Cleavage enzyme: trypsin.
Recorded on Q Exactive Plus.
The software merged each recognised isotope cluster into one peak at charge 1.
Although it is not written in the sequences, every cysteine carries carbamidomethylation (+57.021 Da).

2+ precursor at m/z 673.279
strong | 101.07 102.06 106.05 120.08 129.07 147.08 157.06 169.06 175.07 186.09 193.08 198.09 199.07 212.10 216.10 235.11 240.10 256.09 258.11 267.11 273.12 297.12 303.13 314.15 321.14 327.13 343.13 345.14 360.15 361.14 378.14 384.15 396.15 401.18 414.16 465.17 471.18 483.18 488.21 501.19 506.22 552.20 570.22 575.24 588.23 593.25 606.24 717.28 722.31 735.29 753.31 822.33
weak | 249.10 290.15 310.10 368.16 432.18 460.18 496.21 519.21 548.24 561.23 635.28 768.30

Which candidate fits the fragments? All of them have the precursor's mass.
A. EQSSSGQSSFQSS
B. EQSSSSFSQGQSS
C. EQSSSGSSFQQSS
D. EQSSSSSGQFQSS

EQSSSSFSQGQSS (B). Matching the b and y ions to the spectrum gives 6 for A, 10 for B, 6 for C and 7 for D.

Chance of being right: 99%
Assignments: 193.08 (y(2)+), 240.10 (b(2)-H2O+), 186.09 (QG internal), 327.13 (b(3)-H2O+), 216.10 (QS internal), 175.07 (y(2)-H2O+), 258.11 (b(2)+), 273.12 (SQG internal), 414.16 (b(4)-H2O+), 488.21 (y(5)-H2O+), 106.05 (y(1)+), 120.08 (imm F), 101.07 (imm Q), 401.18 (SQGQ internal), 593.25 (y(6)+), 360.15 (y(4)-H2O+), 588.23 (b(6)-H2O+), 303.13 (y(3)-H2O+), 822.33 (b(8)-H2O+), 575.24 (y(6)-H2O+), 345.14 (b(3)+), 501.19 (b(5)-H2O+), 506.22 (y(5)+), 606.24 (b(6)+), 735.29 (b(7)-H2O+), 102.06 (a(1)+), 722.31 (y(7)-H2O+), 321.14 (y(3)+), 361.14 (y(4)-NH3+), 198.09 (QS-H2O internal), 753.31 (b(7)+), 314.15 (QGQ internal), 235.11 (SF internal), 519.21 (b(5)+)